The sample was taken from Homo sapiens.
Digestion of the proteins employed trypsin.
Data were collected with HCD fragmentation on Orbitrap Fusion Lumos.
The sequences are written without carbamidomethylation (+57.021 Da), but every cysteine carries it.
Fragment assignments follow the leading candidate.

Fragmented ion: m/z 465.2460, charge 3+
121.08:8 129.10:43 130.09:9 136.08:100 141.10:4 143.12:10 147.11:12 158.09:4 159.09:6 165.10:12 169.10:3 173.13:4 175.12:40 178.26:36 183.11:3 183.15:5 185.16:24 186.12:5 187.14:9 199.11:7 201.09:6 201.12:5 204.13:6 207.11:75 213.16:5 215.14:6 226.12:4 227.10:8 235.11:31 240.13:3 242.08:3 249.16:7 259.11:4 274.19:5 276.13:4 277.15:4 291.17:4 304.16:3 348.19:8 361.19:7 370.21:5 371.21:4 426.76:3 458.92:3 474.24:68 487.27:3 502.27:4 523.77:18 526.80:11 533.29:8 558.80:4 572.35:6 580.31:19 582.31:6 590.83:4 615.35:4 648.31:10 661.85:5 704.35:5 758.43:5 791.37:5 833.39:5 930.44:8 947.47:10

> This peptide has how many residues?
Residues: 11.

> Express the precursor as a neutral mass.
Neutral mass = 3 × (m/z − 1.00728) = 1392.716 Da.

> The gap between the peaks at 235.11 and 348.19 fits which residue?
Measured gap 113.08 versus residue mass 113.08: a match to leucine or isoleucine (L/I).

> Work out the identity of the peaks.
y1 +R = 175.12, y2 +E = 304.16, y5++ +NFR = 361.19, y7 +PE = 947.47, y7++ = 474.24, y8++ +V = 523.77, y9++ +L = 580.31, y10++ +Y = 661.85, b2 +AY = 235.11, b3 +L = 348.19, y1-NH3 = 158.09, y5-NH3 = 704.35, y6-NH3 = 833.39, y7-NH3 = 930.44, a2 = 207.11, int LV-CO = 185.16, int PE-CO = 199.11, int LV = 213.16, int PE = 227.10, int YL-CO = 249.16, int YL = 277.15, imm. Y = 136.08

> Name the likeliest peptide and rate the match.
AYLVPENFRER (firm, 99%)

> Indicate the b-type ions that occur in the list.
b2 and b3.

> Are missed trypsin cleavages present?
After R9; 1 in total.

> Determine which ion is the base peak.
At m/z 136.08 the ion is imm. Y, which denotes the immonium ion of tyrosine.